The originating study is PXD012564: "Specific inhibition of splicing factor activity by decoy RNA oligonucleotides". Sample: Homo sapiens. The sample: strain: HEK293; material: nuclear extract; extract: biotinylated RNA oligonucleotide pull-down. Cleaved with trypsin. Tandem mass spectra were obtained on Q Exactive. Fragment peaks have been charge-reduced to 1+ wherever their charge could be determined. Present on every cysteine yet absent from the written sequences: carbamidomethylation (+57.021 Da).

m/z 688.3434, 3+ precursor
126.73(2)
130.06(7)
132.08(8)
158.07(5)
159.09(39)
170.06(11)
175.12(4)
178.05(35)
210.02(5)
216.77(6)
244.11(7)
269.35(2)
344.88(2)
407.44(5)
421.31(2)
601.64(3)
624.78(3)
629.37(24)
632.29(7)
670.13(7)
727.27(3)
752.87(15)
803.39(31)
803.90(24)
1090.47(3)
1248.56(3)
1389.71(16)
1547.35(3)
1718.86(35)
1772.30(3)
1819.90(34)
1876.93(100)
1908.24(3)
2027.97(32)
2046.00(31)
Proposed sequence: WGTLTDCVVMRDPQTKR [near certain]
Mods: only the fixed ones | Explained intensity: 59% | Cleavages seen: 8 of 16 | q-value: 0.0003 | Observed mass: 2062.008 Da | Stretches of unproven order: C7-D12, P13-K16
Explained peaks:
159.09: imm(W)
175.12: y1
244.11: b2
629.37: y5
752.87: y12^2+
803.39: y13^2+
1389.71: y11
1718.86: y14
1819.90: y15
1876.93: y16